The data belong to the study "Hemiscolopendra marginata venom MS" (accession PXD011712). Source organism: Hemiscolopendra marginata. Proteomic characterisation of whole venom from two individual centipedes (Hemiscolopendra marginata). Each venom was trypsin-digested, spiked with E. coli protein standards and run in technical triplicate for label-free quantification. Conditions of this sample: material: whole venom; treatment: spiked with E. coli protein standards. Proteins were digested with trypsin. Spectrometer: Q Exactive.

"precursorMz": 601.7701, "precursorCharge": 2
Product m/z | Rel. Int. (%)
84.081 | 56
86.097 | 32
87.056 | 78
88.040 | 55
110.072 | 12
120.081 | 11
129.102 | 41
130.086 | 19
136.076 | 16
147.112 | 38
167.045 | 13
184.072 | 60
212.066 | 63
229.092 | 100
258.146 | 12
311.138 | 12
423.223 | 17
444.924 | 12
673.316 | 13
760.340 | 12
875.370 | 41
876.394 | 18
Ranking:
* NNVDSSYFEK, probability 0.99
PTMs: none
Formula: C52H75N13O20
Monoisotopic mass: 1201.5251 Da
Error: +0.4 ppm
Bond coverage: 6 of 9
Observed mass: 1201.526 Da
Order not fixed by the main ion series: S6-Y7, F8-E9
Ion assignments: 84.081: imm. K-NH3, 87.056: a1, 88.040: imm. D, 120.081: imm. F, 129.102: y1-H2O, 130.086: y1-NH3, 136.076: imm. Y, 147.112: y1, 212.066: b2-NH3, 229.092: b2, 258.146: y2-H2O, 311.138: b3-NH3, 423.223: y3, 673.316: y5, 760.340: y6, 875.370: y7